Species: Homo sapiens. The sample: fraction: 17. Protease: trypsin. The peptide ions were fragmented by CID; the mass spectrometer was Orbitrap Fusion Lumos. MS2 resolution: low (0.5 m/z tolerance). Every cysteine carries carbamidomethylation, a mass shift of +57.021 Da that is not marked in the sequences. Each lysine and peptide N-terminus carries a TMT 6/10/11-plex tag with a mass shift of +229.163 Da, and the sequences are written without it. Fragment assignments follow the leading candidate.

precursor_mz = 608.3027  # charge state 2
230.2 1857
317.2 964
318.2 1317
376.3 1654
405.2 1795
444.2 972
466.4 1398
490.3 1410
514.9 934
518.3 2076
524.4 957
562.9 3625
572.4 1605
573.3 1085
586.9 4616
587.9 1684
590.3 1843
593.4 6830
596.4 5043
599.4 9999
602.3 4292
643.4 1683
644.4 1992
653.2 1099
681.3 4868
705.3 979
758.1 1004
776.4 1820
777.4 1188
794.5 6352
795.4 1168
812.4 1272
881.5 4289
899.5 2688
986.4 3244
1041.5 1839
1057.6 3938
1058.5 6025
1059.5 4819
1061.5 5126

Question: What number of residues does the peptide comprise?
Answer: 8 residues.

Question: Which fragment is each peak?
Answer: precursor-18(2+) = 599.4, b5 = 794.5, b4 = 681.3, b6 = 881.5, y7 = 899.5, b3 = 518.3, b7 = 1041.5, b5-18 = 776.4, y3-17 = 405.2, a2 = 376.3, a3 = 490.3, y2-17 = 318.2, y6 = 812.4, b1 = 317.2

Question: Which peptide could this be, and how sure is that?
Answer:
1) SSNYLSCR (very high)

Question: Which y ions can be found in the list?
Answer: y6 and y7.

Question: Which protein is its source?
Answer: Probable helicase senataxin (SETX, Q7Z333), residues 1256 to 1263.